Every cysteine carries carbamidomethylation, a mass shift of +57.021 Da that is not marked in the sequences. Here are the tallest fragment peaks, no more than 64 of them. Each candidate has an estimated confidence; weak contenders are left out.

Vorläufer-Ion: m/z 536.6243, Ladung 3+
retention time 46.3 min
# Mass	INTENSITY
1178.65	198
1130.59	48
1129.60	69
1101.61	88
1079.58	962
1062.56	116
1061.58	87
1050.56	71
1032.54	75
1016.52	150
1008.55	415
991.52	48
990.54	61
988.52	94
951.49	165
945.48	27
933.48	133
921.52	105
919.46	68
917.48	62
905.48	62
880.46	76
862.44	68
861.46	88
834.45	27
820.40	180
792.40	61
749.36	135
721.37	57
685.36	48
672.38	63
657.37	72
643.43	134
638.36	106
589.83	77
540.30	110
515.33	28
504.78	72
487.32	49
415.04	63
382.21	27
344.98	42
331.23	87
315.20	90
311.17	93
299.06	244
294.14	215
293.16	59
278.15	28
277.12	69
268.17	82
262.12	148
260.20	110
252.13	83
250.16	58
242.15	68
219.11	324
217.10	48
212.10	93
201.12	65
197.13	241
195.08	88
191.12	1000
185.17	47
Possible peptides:
1. AFNPVASYDRGVALK, probability 99%
Modifications: none
Molecular formula: C73H114N20O21
Intensity explained: 59%
Bonds covered: 10 of 14
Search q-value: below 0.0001
Protein match: Uncharacterized protein (LMXM_08_0960, E9AMH0)
Residues: 296-310
Order taken from the database: A1-F2, Y8-D9, G11-V12, L14-K15
Peak labels: {"191.12": "a2", "197.13": "int(PV)", "212.10": "int(NP)", "219.11": "b2", "260.20": "y2", "262.12": "int(FN)", "268.17": "int(PVA)", "311.17": "int(NPV)", "331.23": "y3", "382.21": "int(NPVA)", "487.32": "y5", "504.78": "y9++", "540.30": "y10++", "589.83": "y11++", "638.36": "y12++", "643.43": "y6", "921.52": "y8", "990.54": "y9-H2O", "991.52": "y9-NH3", "1008.55": "y9", "1061.58": "y10-H2O", "1062.56": "y10-NH3", "1079.58": "y10", "1178.65": "y11"}

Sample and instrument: This sample is of Leishmania mexicana MHOM/GT/2001/U1103 origin. Conditions of this sample: strain: MHOM/GT/2001/U1103 Cas9 T7; material: flagellar skeletons (axonemes) of promastigotes; genotype: parental (Cas9 T7); extract: detergent- and salt-insoluble flagellar skeleton fraction. The proteins were cleaved with trypsin. These are HCD spectra acquired on Q Exactive.